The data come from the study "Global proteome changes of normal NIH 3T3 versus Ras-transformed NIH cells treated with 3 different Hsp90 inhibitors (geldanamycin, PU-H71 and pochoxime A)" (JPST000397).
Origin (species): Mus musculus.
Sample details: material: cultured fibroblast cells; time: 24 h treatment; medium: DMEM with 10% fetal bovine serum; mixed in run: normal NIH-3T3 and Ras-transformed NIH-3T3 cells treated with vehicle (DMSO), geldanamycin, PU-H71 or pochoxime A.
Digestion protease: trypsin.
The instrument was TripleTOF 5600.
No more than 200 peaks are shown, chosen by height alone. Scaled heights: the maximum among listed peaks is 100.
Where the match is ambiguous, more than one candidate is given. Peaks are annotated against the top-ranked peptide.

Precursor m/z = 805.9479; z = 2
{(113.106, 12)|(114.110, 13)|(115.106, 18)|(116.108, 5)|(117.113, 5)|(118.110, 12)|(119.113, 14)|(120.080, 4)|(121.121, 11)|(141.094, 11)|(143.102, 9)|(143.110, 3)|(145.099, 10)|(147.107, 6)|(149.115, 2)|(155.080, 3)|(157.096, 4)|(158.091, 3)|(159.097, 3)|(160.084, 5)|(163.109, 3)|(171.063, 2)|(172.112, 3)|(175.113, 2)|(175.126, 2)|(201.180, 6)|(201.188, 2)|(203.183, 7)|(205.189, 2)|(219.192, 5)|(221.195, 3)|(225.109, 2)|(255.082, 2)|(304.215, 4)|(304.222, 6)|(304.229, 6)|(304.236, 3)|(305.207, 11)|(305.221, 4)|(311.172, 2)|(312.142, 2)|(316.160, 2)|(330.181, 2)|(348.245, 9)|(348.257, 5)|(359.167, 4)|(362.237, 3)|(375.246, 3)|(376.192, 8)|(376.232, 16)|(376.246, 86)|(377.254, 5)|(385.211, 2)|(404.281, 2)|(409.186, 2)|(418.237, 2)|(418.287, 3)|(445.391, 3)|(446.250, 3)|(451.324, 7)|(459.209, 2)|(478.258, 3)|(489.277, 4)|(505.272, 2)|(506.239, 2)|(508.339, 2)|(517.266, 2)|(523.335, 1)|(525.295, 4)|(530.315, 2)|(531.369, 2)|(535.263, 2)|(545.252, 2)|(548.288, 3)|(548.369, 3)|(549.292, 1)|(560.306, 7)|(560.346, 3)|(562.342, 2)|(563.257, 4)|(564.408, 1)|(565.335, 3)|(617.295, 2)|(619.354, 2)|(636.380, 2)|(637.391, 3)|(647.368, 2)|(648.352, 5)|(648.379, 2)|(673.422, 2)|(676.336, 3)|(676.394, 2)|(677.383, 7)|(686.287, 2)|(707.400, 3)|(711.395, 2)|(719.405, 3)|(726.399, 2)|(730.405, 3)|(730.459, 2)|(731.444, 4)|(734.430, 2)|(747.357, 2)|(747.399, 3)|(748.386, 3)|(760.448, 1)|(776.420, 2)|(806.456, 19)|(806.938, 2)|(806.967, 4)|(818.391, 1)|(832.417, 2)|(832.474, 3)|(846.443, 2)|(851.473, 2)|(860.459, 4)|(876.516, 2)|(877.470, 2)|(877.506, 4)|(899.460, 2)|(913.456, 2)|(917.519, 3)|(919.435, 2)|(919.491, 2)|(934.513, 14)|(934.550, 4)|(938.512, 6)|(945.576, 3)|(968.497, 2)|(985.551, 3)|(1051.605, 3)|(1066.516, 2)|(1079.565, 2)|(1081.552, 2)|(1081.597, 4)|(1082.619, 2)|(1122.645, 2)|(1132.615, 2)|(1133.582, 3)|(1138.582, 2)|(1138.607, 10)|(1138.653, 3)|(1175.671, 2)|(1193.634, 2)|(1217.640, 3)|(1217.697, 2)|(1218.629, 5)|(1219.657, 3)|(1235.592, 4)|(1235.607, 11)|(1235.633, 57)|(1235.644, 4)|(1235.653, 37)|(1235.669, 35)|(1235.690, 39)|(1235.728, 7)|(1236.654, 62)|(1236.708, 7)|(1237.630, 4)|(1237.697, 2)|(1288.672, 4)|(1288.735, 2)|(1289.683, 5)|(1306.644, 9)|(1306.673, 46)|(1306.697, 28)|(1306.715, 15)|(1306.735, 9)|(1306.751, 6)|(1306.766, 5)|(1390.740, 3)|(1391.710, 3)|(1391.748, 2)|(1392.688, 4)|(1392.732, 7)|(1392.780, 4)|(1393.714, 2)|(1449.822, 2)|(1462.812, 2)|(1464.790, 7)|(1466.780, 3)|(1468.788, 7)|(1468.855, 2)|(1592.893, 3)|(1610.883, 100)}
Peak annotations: y4 at 376.19, y5 at 489.28, y6 at 560.31, y9 at 877.51, y10 at 934.51, y11 at 1081.60, y12 at 1138.61, y13 at 1235.65, b1 at 376.25, b3 at 530.32, b4 at 677.38, b5 at 734.43, b7 at 938.51, b8 at 1051.61, b9 at 1122.65, b10 at 1235.73, y1-NH3 at 158.09, y4-NH3 at 359.17, y9-NH3 at 860.46, y13-H2O at 1217.64, y13-NH3 at 1218.63, b10-H2O at 1217.70, a1 at 348.26, int GFGF at 409.19, int PGFGF at 506.24, reporter ion at 113.11, reporter ion at 114.11, reporter ion at 115.11, reporter ion at 116.11, reporter ion at 117.11, reporter ion at 118.11, reporter ion at 119.11, reporter ion at 121.12
Candidate peptides:
- [+304.2054]-APGFGFGIAISGGR, 0.99
PTMs: an iTRAQ 8-plex tag on the N-terminus
Elemental formula: C67[13C]7H115N20[15N]O19
Precursor mass error: -4.4 ppm
Share of listed intensity explained: 27%
Cleavages seen: 9 of 13
Protein: Tight junction protein 1 (Tjp1, P39447)
Location: 29-42
Taxon: Mus musculus
Residues whose order the peaks leave open: F6-G7, S11-R14